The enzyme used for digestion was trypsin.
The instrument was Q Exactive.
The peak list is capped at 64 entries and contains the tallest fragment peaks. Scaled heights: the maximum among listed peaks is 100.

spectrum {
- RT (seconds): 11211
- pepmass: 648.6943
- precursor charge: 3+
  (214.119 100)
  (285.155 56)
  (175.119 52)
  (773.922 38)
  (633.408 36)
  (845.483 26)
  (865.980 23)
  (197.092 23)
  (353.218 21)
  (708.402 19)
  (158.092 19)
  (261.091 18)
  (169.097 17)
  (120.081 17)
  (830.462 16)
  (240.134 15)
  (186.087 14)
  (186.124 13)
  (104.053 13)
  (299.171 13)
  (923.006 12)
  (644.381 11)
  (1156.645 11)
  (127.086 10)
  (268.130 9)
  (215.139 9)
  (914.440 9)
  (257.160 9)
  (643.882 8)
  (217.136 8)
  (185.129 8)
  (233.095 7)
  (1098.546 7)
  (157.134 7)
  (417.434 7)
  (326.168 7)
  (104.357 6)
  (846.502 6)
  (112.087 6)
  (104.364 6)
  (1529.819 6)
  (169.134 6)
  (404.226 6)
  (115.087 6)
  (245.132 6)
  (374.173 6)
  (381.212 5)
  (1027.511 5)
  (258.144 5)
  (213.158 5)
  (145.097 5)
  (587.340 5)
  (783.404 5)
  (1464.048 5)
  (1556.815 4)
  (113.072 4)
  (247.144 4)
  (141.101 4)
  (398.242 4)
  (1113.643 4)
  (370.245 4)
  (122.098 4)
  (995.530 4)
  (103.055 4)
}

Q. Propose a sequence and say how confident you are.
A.
1) VNALMEITARPDLVFVR (high)

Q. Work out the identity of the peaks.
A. y1 = 175.119; y5 = 633.408; y7 = 845.483; y10++ = 587.340; y11++ = 643.882; y12++ = 708.402; y13++ = 773.922; y14++ = 830.462; y15++ = 865.980; y16++ = 923.006; b2 = 214.119; b3 = 285.155; b4 = 398.242; y1-NH3 = 158.092; y3-NH3 = 404.226; y10-NH3 = 1156.645; y13-NH3 = 1529.819; b2-NH3 = 197.092; b3-NH3 = 268.130; b4-NH3 = 381.212; a2 = 186.124; a3 = 257.160; a4 = 370.245; internal-AL-CO = 157.134; internal-AL = 185.129; internal-NA = 186.087; internal-LV = 213.158; internal-IT = 215.139; internal-LM-CO = 217.136; internal-ME-CO = 233.095; internal-LM = 245.132; internal-VF = 247.144; internal-ME = 261.091; internal-NAL = 299.171; internal-PDL = 326.168; internal-LME = 374.173; imm. M = 104.053; imm. R-NH3 = 112.087; imm. F = 120.081; y11++ 13C = 644.381

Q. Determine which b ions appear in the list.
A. b2, b3 and b4.

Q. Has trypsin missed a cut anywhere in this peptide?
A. No.

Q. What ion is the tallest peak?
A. m/z 214.119 represents b2, namely the first 2 residues (VN), charge 1+.

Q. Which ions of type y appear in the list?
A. y1, y5, y7, y10, y11, y12, y13, y14, y15 and y16.